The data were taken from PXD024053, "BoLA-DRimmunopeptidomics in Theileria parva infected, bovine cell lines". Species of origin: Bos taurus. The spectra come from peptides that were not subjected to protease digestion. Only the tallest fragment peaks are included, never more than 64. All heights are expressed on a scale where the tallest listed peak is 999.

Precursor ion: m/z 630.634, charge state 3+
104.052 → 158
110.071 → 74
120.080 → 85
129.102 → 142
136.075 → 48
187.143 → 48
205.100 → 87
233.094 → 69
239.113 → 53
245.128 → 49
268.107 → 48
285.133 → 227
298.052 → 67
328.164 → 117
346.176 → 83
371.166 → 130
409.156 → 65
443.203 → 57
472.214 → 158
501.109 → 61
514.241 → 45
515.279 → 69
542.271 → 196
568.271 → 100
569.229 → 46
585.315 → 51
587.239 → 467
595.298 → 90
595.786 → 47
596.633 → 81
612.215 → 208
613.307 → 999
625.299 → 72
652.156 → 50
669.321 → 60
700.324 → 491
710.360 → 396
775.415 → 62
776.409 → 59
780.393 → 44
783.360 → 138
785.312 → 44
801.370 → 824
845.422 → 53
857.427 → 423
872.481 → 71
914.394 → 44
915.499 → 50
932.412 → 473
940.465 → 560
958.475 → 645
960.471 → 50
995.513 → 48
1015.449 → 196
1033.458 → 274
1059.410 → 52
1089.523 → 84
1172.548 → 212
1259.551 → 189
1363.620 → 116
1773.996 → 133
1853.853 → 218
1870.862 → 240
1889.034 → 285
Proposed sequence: FHSAVAPFTMTIDTHTN (confidence 99%)
PTMs: none
Explained intensity: 74%
Cleavages seen: 12 of 16
From protein: Apolipoprotein B (APOB, E1BNR0)
Location: 1893-1909
Species: Bos taurus
Fragment ions:
M immonium 104.052
H immonium 110.071
F immonium 120.080
internal TM-CO 205.100
internal TM 233.094
internal TH 239.113
internal PF 245.128
b2 285.133
internal PFT-H2O 328.164
internal PFT 346.176
y3 371.166
b4 443.203
y4 472.214
b5 542.271
y5-H2O 569.229
a6 585.315
y5 587.239
b6-H2O 595.298
b11++ 595.786
b6 613.307
y6 700.324
b7 710.360
y7-H2O 783.360
y7 801.370
b8 857.427
y8-H2O 914.394
y8 932.412
b9-H2O 940.465
b9 958.475
y9-H2O 1015.449
y9 1033.458
b10 1089.523
b11-H2O 1172.548